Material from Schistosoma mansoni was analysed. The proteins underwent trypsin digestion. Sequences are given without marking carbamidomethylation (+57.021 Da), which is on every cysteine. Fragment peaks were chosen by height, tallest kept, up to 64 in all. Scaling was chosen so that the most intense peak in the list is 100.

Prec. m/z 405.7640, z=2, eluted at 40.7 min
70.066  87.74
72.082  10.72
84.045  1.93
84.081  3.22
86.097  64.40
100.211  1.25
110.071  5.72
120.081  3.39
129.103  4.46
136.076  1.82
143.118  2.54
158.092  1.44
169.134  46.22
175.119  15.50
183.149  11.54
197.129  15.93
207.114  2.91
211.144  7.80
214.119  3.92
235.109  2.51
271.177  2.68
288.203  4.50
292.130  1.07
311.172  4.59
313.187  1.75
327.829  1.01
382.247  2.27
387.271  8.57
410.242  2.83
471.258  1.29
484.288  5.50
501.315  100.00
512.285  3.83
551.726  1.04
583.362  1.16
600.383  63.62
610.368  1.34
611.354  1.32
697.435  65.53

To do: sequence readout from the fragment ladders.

The 2+ precursor at m/z 405.7640 corresponds to a neutral mass of 809.513 Da.

Starting from water plus a proton (19.018), the y series reads from the C-terminus:
y1 175.119: +156.101 = R
y2 288.203: +113.084 = L/I
y3 387.271: +99.068 = V
y4 501.315: +114.044 = N
y5 600.383: +99.068 = V
y6 697.435: +97.052 = P
Subtract the last y ion from the whole peptide (MH+): 113.09 = L/I

This spectrum was matched to LPVNVLR, which has a computed mass of 809.512 Da. The mass differences alone cannot distinguish L from I.

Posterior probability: 99%
Fragment ions:
m/z 70.066: immonium P
m/z 72.082: immonium V
m/z 86.097: immonium L/I
m/z 158.092: y1-NH3
m/z 169.134: int. PV-CO
m/z 175.119: y1
m/z 183.149: a2
m/z 197.129: int. PV
m/z 211.144: b2
m/z 214.119: int. VN
m/z 271.177: y2-NH3
m/z 288.203: y2
m/z 311.172: int. PVN
m/z 313.187: int. VNV
m/z 387.271: y3
m/z 410.242: int. PVNV
m/z 484.288: y4-NH3
m/z 501.315: y4
m/z 583.362: y5-NH3
m/z 600.383: y5
m/z 697.435: y6